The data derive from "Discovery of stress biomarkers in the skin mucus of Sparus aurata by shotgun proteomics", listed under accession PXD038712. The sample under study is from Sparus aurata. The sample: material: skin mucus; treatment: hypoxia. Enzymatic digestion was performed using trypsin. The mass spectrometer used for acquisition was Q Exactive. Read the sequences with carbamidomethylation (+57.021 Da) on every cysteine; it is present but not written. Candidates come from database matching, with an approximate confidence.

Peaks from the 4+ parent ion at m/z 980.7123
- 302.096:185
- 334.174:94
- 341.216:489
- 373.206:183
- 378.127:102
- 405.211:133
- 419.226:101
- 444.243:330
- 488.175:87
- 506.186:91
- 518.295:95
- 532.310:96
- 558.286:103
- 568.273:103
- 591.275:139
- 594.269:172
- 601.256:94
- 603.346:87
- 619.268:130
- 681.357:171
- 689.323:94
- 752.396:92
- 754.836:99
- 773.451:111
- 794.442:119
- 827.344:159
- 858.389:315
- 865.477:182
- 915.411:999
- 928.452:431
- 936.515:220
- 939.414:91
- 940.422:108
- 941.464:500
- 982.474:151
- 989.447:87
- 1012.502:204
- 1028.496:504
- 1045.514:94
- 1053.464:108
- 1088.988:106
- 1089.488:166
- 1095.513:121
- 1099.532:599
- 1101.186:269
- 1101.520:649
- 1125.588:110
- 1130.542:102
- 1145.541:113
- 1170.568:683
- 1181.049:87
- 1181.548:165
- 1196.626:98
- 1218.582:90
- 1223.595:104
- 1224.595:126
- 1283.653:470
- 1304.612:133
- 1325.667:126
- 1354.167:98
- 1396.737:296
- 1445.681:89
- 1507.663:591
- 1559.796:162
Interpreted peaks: 594.269: y6, 941.464: y9 +PHI, 1012.502: y10 +A, 1125.588: y11 +L, 1196.626: y12 +A, 1325.667: y13 +E, 1101.186: y30^3+, 506.186: b5, 619.268: b6 +L, 488.175: b5-18, 601.256: b6-18, 989.447: b18-18^2+, 591.275: a6, 1101.520: y30^3+ iso1
ID: GFGEDLPSVENEVEEHNIFHSEVEALAPHISTSGDK - 60%